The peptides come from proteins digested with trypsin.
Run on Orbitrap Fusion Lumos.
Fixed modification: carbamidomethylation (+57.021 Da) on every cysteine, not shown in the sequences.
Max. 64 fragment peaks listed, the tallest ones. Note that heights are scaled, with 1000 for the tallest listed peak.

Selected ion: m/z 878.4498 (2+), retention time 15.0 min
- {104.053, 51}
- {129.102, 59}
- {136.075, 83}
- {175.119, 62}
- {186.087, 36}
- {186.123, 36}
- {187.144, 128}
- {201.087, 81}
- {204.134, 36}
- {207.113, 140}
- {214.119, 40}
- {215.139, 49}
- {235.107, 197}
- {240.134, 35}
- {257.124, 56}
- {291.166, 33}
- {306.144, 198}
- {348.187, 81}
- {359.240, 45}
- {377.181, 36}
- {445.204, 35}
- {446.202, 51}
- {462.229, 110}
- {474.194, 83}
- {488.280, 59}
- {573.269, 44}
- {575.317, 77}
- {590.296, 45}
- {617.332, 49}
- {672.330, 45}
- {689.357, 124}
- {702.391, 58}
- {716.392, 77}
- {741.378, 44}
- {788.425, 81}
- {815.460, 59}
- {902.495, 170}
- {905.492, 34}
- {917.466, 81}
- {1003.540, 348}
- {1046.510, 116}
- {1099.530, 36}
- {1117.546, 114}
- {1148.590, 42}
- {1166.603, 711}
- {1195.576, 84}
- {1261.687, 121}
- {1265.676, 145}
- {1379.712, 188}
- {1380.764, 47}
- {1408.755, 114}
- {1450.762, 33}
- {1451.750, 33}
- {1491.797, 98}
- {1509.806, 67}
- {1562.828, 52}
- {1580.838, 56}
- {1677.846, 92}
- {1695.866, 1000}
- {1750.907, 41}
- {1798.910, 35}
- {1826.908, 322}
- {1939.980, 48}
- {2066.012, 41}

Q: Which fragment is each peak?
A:
y1: 175.119
y3: 359.240
y4: 488.280
y6: 716.392
y7: 815.460
y8: 902.495
y9: 1003.540
y10: 1166.603
y11: 1265.676
y12: 1379.712
y13: 1450.762
b2: 235.107
b3: 306.144
b4: 377.181
b6: 590.296
y10-H2O: 1148.590
b5-NH3: 474.194
b6-NH3: 573.269
a2: 207.113
internal AN: 186.087
internal NV-CO: 186.123
internal NV: 214.119
internal AAN: 257.124
Y immonium: 136.075

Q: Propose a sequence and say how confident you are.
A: AYAANVYTSVVEELAR [confident]

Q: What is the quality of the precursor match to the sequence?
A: The calculated m/z is 878.4492, so the error is +0.6 ppm.

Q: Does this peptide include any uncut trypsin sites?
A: It has none.